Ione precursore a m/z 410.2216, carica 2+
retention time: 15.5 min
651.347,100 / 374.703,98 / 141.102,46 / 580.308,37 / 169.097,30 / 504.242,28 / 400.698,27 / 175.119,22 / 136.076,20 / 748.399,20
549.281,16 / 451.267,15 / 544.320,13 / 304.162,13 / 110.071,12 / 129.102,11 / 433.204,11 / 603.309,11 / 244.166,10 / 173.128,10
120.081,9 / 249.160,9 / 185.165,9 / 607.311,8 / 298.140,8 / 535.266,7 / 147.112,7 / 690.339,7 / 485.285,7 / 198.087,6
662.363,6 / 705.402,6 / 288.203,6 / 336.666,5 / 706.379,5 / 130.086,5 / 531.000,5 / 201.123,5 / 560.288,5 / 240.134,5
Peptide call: APAEYIR
Probability: 99%
Could also be: n/a
PTMs: none
Formula: C37H58N10O11
Monoisotopic mass: 818.4287 Da
Cleavages seen: 6 of 6
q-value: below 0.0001
Protein match: Sacsin (Sacs, Q9JLC8)
Organism: Mus musculus
Residues the ladder does not order: none
What each peak is: 651.347 -> y5, 374.703 -> y6(2+), 141.102 -> a2, 580.308 -> y4, 169.097 -> b2, 175.119 -> y1, 136.076 -> imm. Y, 748.399 -> y6, 451.267 -> y3, 298.140 -> int(PAE), 288.203 -> y2, 240.134 -> b3

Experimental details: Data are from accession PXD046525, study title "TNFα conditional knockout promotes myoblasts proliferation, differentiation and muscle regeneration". Derived from Mus musculus. Sample conditions: material: primary myoblasts; genotype: floxed control (Tnf flox); time: 2 days differentiation; extract: nuclear protein fraction. Digestion was done with trypsin. The fragmentation method was HCD, and the measurements were made on Orbitrap Exploris 480.